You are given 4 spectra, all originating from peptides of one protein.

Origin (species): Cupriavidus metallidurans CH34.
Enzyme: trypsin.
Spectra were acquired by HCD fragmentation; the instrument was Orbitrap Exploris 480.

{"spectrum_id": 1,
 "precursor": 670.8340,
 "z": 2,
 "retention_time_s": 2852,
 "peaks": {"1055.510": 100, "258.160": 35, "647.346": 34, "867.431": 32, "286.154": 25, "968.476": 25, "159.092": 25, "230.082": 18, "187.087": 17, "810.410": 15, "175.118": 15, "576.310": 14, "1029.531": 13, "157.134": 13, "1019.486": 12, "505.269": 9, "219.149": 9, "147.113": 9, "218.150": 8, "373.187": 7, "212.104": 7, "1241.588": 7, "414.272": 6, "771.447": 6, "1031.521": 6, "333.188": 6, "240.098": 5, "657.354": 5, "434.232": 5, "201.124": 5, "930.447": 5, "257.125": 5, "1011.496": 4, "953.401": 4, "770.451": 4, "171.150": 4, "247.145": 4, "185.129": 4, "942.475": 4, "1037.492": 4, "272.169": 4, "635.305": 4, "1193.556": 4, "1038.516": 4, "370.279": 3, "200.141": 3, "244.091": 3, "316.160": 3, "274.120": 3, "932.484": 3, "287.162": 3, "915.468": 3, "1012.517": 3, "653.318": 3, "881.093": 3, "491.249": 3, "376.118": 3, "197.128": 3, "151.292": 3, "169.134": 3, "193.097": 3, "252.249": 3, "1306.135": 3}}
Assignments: {"1055.510": "y11", "258.160": "a2", "647.346": "y7", "867.431": "y9", "286.154": "b2", "968.476": "y10", "159.092": "W immonium", "810.410": "y8", "175.118": "y1", "576.310": "y6", "505.269": "y5", "373.187": "b3", "1241.588": "y12", "333.188": "y3", "434.232": "y4", "1037.492": "y11-H2O", "316.160": "y3-NH3", "274.120": "int WS"}
Candidates:
#1 VWSTGYAAATGTR | 99%

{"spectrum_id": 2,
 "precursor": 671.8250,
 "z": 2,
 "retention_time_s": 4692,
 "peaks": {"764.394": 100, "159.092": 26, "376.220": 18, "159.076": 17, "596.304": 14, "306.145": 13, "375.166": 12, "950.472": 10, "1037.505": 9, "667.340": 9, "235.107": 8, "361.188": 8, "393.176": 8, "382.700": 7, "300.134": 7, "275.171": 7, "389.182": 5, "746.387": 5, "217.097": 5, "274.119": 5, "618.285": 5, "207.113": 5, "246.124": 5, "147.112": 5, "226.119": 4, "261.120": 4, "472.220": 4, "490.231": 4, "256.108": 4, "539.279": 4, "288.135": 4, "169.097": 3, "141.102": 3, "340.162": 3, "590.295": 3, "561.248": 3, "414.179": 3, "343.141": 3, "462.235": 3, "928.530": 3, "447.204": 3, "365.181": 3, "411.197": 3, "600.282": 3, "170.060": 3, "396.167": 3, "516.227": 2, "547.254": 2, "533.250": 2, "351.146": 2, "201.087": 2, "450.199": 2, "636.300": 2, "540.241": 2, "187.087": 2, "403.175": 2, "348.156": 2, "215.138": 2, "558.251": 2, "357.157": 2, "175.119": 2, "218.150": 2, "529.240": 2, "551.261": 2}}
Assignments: {"764.394": "y8", "159.092": "W immonium", "376.220": "y4", "159.076": "b2", "596.304": "y6", "306.145": "b3", "375.166": "b4-H2O", "950.472": "y9", "1037.505": "y10", "667.340": "y7", "235.107": "int FS", "393.176": "b4", "382.700": "y8^2", "275.171": "y3", "389.182": "int PAGY", "746.387": "y8-H2O", "217.097": "int FS-H2O", "274.119": "int SW", "207.113": "int FS-CO", "246.124": "int SW-CO", "147.112": "y1", "226.119": "int PAG", "490.231": "int PAGYT", "256.108": "int SW-H2O", "539.279": "y5", "288.135": "b3-H2O", "169.097": "int PA", "141.102": "int PA-CO", "561.248": "b5-H2O", "365.181": "a4", "547.254": "int PAGYTG", "218.150": "y2"}
Candidates:
#1 SAFSWPAGYTGAK | 99%

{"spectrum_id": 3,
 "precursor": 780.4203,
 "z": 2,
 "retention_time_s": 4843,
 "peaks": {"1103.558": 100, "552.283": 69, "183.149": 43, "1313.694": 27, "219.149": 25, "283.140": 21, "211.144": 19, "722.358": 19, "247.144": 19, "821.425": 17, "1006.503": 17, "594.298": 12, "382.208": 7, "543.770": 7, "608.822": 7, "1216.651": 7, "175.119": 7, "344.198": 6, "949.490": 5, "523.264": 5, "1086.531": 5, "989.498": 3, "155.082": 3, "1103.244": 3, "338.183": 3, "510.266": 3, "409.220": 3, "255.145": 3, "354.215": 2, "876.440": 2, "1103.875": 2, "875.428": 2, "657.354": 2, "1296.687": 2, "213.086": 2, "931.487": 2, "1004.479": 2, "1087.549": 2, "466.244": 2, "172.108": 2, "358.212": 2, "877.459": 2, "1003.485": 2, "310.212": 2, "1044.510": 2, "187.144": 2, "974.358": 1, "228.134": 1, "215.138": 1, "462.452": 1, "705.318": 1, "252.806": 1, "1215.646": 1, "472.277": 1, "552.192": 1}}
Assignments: {"1103.558": "y10", "552.283": "y10^2", "183.149": "int PL-CO", "1313.694": "y12", "219.149": "a2", "283.140": "int PGQ", "211.144": "int PL", "722.358": "y6", "247.144": "b2", "821.425": "y7", "1006.503": "y9", "594.298": "y5", "382.208": "int PGQV", "543.770": "y10-NH3^2", "608.822": "y11^2", "1216.651": "y11", "175.119": "y1", "344.198": "b3", "949.490": "y8", "523.264": "y4", "1086.531": "y10-NH3", "155.082": "int PG", "338.183": "y2", "510.266": "int PGQVQ", "409.220": "y3", "657.354": "y12^2", "310.212": "int VPL", "228.134": "int QV"}
Candidates:
#1 FVPLPGQVQANAYR | 99%

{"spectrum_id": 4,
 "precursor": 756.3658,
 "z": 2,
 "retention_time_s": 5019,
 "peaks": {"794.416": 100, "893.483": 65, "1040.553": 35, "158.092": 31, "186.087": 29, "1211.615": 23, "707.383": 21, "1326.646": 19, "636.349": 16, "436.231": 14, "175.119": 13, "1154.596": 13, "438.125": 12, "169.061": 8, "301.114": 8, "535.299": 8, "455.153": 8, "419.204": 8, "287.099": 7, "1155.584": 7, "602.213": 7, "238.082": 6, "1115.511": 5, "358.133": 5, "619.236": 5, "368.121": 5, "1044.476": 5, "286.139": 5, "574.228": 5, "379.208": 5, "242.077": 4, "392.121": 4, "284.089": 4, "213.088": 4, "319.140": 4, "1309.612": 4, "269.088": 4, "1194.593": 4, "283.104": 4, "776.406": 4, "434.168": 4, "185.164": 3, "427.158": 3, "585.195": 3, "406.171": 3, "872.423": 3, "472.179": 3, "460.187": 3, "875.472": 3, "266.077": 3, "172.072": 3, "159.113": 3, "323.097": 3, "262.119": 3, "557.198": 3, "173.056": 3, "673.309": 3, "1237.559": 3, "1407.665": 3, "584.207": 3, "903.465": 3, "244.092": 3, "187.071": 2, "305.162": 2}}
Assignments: {"794.416": "y8", "893.483": "y9", "1040.553": "y10", "158.092": "a2", "186.087": "b2", "1211.615": "y12", "707.383": "y7", "1326.646": "y13", "636.349": "y6", "436.231": "y4", "175.119": "y1", "1154.596": "y11", "169.061": "b2-NH3", "301.114": "b3", "535.299": "y5", "455.153": "b5-NH3", "419.204": "y4-NH3", "287.099": "int DGN", "1115.511": "b12-H2O", "358.133": "b4", "379.208": "y3", "284.089": "b3-NH3", "319.140": "int GNF", "1309.612": "y13-NH3", "1194.593": "y12-NH3", "283.104": "b3-H2O", "776.406": "y8-H2O", "434.168": "int DGNF", "472.179": "b5", "875.472": "y9-H2O", "172.072": "int GN", "262.119": "int NF", "173.056": "int DG", "244.092": "int ADG", "187.071": "int AD", "305.162": "y2-NH3"}
Candidates:
#1 NADGNFVSATVGGFR | 99%

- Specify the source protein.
  Phosphate-binding protein PstS (pstS, Q1LBF4).

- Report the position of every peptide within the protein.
  VWSTGYAAATGTR (38-50), SAFSWPAGYTGAK (184-196), NADGNFVSATVGGFR (232-246), FVPLPGQVQANAYR (316-329).

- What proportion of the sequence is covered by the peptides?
  The peptides include 55 of the 355 residues of the protein (15%).